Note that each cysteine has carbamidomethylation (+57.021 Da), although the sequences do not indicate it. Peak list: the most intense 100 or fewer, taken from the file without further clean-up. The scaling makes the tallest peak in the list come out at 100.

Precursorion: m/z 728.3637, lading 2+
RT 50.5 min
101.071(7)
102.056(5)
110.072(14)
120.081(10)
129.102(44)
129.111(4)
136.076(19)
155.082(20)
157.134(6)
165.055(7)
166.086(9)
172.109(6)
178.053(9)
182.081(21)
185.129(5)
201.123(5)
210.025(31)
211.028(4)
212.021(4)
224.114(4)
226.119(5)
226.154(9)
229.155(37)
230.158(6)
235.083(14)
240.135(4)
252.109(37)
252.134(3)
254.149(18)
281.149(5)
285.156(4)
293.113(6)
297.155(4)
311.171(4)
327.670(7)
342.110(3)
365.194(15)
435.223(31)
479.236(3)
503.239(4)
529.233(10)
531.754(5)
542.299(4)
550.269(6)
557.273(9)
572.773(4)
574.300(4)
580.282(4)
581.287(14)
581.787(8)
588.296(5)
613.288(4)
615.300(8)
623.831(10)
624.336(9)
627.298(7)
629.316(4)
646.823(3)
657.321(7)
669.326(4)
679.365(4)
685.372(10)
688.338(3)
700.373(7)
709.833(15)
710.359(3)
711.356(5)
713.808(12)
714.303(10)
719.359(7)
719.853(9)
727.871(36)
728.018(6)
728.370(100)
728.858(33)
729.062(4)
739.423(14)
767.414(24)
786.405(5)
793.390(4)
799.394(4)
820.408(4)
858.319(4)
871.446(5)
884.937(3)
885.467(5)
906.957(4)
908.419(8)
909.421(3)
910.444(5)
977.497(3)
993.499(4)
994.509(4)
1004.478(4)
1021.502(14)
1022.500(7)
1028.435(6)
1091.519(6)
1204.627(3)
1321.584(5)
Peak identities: imm(H) at 110.072 | imm(Y) at 136.076 | y1+ at 182.081 | a2+ at 224.114 | b2-NH3+ at 235.083 | b2+ at 252.109 | PGV internal at 254.149 | y2+ at 281.149 | b3+ at 365.194 | y4+ at 435.223 | b4+ at 479.236 | b5+ at 550.269 | b11++ at 588.296 | b12-NH3++ at 629.316 | prec-H2O++ at 719.359 | prec-NH3++ at 719.853 | b7+ at 793.390 | b8+ at 908.419 | b8+ iso1 at 909.421 | y9+ at 977.497 | b9-NH3+ at 1004.478 | b9+ at 1021.502 | b9+ iso1 at 1022.500 | y10+ at 1091.519 | y11+ at 1204.627
Proposed peptide: NHINAKDDLPGVY (almost certain, 99%)
PTMs: none
Monoisotopic mass: 1454.7154 Da
Mass error: -1.7 ppm
Explained intensity: 27%
Bonds covered: 9 of 12
Protein: Superkiller complex protein 3 (SKIC3, Q6PGP7)
Position in protein: 88-100
Organism: Homo sapiens
Observed mass: 1454.713 Da

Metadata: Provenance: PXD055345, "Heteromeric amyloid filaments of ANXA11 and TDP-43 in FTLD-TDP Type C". The origin of the sample is Homo sapiens. Conditions of this sample: material: prefrontal cortex, sarkosyl-insoluble filament extract; clinical group: FTLD-TDP type C; extract: sarkosyl-insoluble, chymotrypsin digest; fraction: 2. Protease used: chymotrypsin. Instrument used: Q Exactive Plus. Fragmentation used: HCD.